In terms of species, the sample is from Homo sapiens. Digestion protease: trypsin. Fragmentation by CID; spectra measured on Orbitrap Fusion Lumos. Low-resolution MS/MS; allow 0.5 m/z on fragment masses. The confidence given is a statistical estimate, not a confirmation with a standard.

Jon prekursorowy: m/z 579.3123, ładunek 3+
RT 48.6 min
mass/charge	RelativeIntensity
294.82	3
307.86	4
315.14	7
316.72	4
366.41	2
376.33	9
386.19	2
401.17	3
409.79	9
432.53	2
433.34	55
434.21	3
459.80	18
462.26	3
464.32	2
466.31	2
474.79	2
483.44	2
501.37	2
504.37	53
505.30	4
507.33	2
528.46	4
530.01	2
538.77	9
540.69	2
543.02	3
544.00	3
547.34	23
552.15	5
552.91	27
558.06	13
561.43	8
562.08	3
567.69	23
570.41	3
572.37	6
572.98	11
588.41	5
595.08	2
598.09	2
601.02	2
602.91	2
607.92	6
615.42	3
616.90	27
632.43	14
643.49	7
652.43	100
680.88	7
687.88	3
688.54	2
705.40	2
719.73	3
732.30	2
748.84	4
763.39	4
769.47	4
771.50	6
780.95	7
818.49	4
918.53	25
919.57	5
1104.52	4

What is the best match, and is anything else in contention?
[+229.1629]-QVADQM[+15.9949]WQAGK[+229.1629]
Match confidence: confident, 99%

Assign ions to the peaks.
316.72 (y4++) | 376.33 (y1+) | 409.79 (y5++) | 433.34 (y2+) | 434.21 (y2+ isotope) | 459.80 (b6++) | 483.44 (y6++) | 504.37 (y3+) | 505.30 (y3+ isotope) | 528.46 (b3+) | 547.34 (y7++) | 552.91 (b7++) | 616.90 (b8++) | 632.43 (y4+) | 652.43 (b9++) | 771.50 (b5+) | 818.49 (y5+) | 918.53 (b6+) | 919.57 (b6+ isotope) | 1104.52 (b7+)

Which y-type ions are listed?
y1, y2, y3, y4, y5, y6 and y7.

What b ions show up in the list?
b3, b5, b6, b7, b8 and b9.